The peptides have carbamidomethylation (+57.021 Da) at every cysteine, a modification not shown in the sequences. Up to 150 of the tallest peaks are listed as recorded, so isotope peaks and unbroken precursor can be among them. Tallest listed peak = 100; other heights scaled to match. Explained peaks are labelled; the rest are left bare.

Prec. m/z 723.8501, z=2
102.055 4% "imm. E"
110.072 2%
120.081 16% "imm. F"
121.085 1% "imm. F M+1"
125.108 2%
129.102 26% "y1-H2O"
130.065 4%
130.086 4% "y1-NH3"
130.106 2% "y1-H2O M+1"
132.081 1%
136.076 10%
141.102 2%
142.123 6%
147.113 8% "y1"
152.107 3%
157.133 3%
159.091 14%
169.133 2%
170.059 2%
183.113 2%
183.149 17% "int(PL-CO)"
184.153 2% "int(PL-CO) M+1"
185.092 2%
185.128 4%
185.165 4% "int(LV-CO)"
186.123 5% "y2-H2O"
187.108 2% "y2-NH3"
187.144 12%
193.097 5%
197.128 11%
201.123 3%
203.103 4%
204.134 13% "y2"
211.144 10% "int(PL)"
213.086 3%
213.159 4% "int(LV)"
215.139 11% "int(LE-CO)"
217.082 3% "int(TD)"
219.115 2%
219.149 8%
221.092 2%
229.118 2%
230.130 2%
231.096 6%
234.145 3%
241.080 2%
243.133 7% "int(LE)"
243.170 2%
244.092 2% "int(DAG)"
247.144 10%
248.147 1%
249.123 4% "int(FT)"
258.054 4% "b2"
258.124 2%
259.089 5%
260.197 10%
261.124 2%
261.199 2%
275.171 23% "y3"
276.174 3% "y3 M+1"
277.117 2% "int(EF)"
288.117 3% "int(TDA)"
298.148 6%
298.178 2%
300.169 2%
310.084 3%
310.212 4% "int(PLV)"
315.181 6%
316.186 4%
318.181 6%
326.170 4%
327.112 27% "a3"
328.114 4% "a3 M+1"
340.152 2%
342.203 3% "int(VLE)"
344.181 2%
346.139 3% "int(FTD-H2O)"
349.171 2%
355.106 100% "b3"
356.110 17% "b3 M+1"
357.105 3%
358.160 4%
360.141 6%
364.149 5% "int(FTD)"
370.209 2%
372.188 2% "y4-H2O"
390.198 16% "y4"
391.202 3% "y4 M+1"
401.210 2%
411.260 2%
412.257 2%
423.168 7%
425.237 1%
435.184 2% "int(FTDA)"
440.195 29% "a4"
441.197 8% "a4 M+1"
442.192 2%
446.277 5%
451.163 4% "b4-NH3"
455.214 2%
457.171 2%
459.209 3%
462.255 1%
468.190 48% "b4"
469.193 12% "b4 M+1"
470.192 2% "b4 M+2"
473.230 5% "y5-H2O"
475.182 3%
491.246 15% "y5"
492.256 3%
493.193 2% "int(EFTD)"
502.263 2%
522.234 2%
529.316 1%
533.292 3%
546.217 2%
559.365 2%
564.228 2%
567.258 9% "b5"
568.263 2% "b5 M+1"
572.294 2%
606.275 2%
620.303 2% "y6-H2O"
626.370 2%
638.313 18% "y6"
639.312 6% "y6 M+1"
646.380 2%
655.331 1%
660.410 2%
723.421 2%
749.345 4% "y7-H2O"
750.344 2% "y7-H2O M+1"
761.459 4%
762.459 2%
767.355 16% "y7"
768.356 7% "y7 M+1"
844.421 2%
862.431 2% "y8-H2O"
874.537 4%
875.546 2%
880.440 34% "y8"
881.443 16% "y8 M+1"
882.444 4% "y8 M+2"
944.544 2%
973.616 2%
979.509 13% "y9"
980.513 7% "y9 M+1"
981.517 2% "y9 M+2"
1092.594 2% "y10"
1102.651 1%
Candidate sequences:
1. CN(-nh3)PLVLEFTDAGK (prob. 75%)
2. something else (prob. 25%)
Neutral mass: 1445.686 Da

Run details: The study covers Homo sapiens and Mus musculus. Recorded for this sample: strain: Pan02 (pancreatic cancer cell line); material: exosomes from cell culture supernatant; extract: sequential ultracentrifugation, tryptic digest. Digested with trypsin. Peptides were fragmented with HCD.